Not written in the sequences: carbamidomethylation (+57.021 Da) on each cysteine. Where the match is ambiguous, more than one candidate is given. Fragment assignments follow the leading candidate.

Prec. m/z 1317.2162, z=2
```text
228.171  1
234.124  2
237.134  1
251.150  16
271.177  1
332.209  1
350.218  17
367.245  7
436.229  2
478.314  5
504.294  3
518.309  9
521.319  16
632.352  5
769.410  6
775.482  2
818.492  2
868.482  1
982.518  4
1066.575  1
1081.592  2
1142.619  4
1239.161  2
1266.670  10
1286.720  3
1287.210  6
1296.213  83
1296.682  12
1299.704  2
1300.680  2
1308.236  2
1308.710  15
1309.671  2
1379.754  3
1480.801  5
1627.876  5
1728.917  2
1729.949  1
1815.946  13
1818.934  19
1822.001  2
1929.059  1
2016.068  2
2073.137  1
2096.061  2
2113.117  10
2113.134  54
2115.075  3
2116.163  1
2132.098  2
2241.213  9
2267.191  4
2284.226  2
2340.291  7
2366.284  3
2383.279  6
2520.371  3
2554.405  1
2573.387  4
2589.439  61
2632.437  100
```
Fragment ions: 350.218 (b3); 521.319 (b4); 251.150 (b2); 1308.710 (p-NH3^2); 1815.946 (y16); 1266.670 (y11); 2113.117 (y19); 518.309 (y4); 769.410 (y6); 2383.279 (y21); 1480.801 (y13); 1627.876 (y14); 632.352 (y5); 982.518 (y8); 2267.191 (y20-NH3); 1142.619 (y20^2); 1379.754 (y12); 504.294 (b4-NH3); 2366.284 (y21-NH3); 2520.371 (y22); 1728.917 (y15); 1081.592 (y9); 818.492 (b7); 2016.068 (y18); 2284.226 (y20); 868.482 (y7); 332.209 (b3-H2O)
Possible peptides:
- LHVK[+43.0058]PSISTFTLGQVNVHNPFVR [high]
Modified residues: carbamylation on K4 | Elemental formula: C120H189N35O32 | Cleavages seen: 17 of 22 | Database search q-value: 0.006 | Protein match: Vitellogenin (NEMVEDRAFT_v1g205229, A7S177) | Position in protein: 956-978 | Organism: Nematostella vectensis | Observed mass: 2632.418 Da

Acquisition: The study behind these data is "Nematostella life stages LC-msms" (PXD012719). Sample: Nematostella vectensis. The proteins were cleaved with trypsin. The mass spectrometer used for acquisition was Q Exactive. Peaks come from MaxQuant's processed lists, in which most multiply charged fragments are given as 1+.